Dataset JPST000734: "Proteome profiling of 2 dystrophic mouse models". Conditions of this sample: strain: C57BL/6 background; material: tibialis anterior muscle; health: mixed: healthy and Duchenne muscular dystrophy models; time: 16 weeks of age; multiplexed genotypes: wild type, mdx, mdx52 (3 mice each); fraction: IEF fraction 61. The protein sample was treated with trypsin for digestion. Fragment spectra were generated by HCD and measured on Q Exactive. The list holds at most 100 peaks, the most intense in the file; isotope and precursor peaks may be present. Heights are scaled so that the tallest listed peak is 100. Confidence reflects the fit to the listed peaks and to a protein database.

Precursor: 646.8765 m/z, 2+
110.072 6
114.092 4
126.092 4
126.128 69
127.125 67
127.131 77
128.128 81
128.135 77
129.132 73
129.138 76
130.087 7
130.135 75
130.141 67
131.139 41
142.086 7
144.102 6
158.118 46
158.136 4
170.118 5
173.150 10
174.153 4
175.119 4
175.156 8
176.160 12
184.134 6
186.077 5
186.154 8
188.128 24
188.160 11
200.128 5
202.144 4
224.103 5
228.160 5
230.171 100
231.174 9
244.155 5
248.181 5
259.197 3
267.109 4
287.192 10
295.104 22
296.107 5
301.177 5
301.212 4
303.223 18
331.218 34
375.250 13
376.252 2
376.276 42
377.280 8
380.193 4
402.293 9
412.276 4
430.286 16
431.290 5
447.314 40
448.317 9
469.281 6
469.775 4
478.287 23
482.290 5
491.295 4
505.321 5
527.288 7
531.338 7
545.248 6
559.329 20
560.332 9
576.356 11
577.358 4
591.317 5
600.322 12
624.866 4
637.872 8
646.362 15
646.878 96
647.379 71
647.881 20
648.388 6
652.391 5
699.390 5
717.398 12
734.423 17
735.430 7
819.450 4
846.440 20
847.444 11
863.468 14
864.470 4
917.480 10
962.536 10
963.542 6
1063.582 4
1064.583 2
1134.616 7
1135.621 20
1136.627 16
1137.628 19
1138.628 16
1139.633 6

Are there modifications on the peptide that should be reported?
Yes. Modification entry: a TMT 6/10/11-plex tag on the N-terminus and a TMT 6/10/11-plex tag on K8.

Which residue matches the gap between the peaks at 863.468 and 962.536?
A difference of 99.068 is observed; it matches valine (V), residue mass 99.068.

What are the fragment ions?
376.276 y1 +K(+229.16), 447.314 y2 +A, 576.356 y3 +E, 734.423 y5 +SA, 863.468 y6 +E, 962.536 y7 +V, 331.218 b1 +(+229.16)-T, 430.286 b2 +V, 559.329 b3 +E, 717.398 b5 +SA, 846.440 b6 +E, 917.480 b7 +A, 412.276 b2-18, 699.390 b5-18, 303.223 a1, 402.293 a2, 531.338 a3, 637.872 precursor-18(2+), 646.878 precursor(2+), 230.171 cleaved tag, 126.128 reporter ion, 127.125 reporter ion, 127.131 reporter ion, 128.128 reporter ion, 128.135 reporter ion, 129.132 reporter ion, 129.138 reporter ion, 130.135 reporter ion, 130.141 reporter ion, 131.139 reporter ion, 231.174 cleaved tag iso1, 377.280 y1 iso1, 431.290 b2 iso1, 448.317 y2 iso1, 560.332 b3 iso1, 577.358 y3 iso1, 647.379 precursor(2+) iso1, 647.881 precursor(2+) iso2, 648.388 precursor(2+) iso3, 735.430 y5 iso1, 847.444 b6 iso1, 864.470 y6 iso1, 963.542 y7 iso1

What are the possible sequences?
(+229.16)-TVESAEAK(+229.16) - confident, 99%